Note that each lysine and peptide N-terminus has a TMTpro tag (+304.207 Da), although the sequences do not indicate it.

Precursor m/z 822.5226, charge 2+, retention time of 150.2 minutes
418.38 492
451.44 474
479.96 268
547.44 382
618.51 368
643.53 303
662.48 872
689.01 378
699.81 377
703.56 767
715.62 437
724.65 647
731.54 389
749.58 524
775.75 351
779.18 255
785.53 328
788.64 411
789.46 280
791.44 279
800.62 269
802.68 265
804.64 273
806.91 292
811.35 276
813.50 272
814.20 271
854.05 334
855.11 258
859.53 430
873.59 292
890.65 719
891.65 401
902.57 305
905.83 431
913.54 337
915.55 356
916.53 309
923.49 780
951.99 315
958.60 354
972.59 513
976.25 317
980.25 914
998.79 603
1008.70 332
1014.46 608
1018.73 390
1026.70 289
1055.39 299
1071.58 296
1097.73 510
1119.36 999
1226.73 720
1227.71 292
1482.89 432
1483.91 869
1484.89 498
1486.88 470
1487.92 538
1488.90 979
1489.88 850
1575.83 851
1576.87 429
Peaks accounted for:
785.53 → y7
913.54 → y8
1026.70 → y9
1097.73 → y10
1226.73 → y11
418.38 → b1
547.44 → b2
618.51 → b3
731.54 → b4
859.53 → b5
958.60 → b6
1071.58 → b7
813.50 → parent-18^2
1227.71 → y11 13C
Top hit: LEALQVLTLLAR
P(correct): 90%
Competing matches: none in contention
Modifications: only the fixed ones; Formula: C69[13C]7H135N17[15N]2O20; Mass error: +0.0 ppm; Matched intensity: 19%; Protein: HEAT repeat-containing protein 6 (HEATR6, Q6AI08); Location: 689-700; Species: Homo sapiens; Neutral mass: 1643.031 Da

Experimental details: The sample comes from Homo sapiens. Sample details: strain: HEK293T; material: cultured cells; extract: AHA-labelled newly synthesized proteins, streptavidin enrichment. The proteins were cleaved with trypsin. Fragmentation: CID; instrument: Orbitrap Fusion Lumos. Fragment masses are of low resolution, good to about 0.5 m/z.